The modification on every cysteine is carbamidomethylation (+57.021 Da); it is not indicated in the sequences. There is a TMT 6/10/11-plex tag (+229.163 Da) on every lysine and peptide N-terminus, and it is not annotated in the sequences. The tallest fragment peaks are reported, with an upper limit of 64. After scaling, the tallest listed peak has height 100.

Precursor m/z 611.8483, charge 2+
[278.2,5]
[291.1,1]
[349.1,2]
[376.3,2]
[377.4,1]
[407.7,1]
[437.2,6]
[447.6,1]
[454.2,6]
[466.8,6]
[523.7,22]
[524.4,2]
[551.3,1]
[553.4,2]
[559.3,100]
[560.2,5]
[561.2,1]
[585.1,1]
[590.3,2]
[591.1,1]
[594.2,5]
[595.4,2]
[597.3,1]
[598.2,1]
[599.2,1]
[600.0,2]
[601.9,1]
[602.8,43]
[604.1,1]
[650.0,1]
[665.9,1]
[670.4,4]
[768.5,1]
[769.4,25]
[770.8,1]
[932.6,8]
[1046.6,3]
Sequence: IIDVVYNAS, 99%
Mods: only the fixed ones
Chemical formula: C53[13C]4H92N11[15N]O17
Precursor error: +1.0 ppm
Share of listed intensity explained: 37%
Cleavages seen: 4 of 8
Protein match: 40S ribosomal protein S8 (PAPYR_8712, A0ABQ8UH82)
Position in protein: 78-86
Taxon: Paratrimastix pyriformis
Precursor neutral mass: 1221.682 Da
Specificity: one end was not made by the enzyme
Stretches of unproven order: I1-V4, A8-S9
Peak identities: 291.1 = y3, 454.2 = y4, 670.4 = b4, 769.4 = b5, 932.6 = b6, 1046.6 = b7, 437.2 = y4-NH3, 553.4 = b3-H2O, 602.8 = precursor-H2O++

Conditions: The sample was obtained from Paratrimastix pyriformis. enzyme=trypsin. The instrument was Orbitrap Fusion, and the fragmentation method was CID. Low-resolution MS/MS; allow 0.5 m/z on fragment masses.